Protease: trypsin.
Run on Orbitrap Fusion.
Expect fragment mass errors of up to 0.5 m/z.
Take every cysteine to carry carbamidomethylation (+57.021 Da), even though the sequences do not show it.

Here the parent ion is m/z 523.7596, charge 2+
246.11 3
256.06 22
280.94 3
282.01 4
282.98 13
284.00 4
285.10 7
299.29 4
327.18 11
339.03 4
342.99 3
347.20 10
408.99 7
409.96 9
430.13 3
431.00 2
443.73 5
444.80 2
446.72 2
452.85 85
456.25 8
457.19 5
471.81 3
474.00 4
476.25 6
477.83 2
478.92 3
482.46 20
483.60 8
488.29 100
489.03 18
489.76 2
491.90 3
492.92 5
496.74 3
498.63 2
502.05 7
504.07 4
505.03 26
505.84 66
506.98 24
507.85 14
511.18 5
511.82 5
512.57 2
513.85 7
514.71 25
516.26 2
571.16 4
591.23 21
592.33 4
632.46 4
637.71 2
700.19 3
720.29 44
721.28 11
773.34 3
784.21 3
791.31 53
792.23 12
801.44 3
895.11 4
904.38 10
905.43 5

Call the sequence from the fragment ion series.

Precursor (2+) at m/z 523.7596: neutral mass 1045.505 Da.

y ions, from the C-terminus, starting at water plus a proton (19.018):
y2 246.11: +227.09 = a gap, perhaps A + R, or K/Q + V, or L/I + N
y3 347.20: +101.09 = T
y4 476.25: +129.05 = E
y5 591.23: +114.98 = D
y6 720.29: +129.06 = E
y7 791.31: +71.02 = A
y8 904.38: +113.07 = L/I
Spacing between the final y ion and MH+: 142.13 = maybe A + A

Starting from a proton (1.007), the b series reads from the N-terminus:
b(n) 256.06: +255.05 = a gap, perhaps R + V
b(n) 327.18: +71.12 = A
b(n) 456.25: +129.07 = E
b(n) 571.16: +114.91 = D
b(n) 700.19: +129.03 = E
b(n) 801.44: +101.25 = T
Beyond the last b ion, up to the whole peptide (MH+, less water): 227.06 = a gap, perhaps A + R, or K/Q + V, or L/I + N

Combined: [142.13]LAEDET[227.09]. These steps give only the mass of each gap. I and L are not distinguished.

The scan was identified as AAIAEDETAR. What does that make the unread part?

142.13 = AA (calculated 142.074)
227.09 = AR (calculated 227.138)
The whole peptide comes to 1045.504 Da, against 1045.505 measured.

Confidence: 0.99
Assignments: 488.29 y9^2 | 452.85 y8^2 | 791.31 y7 | 720.29 y6 | 514.71 precursor-18^2 | 256.06 b3 | 591.23 y5 | 792.23 y7 M+1 | 327.18 b4 | 721.28 y6 M+1 | 347.20 y3 | 904.38 y8 | 456.25 b5 | 476.25 y4 | 905.43 y8 M+1 | 592.33 y5 M+1 | 571.16 b6 | 246.11 y2 | 801.44 b8 | 700.19 b7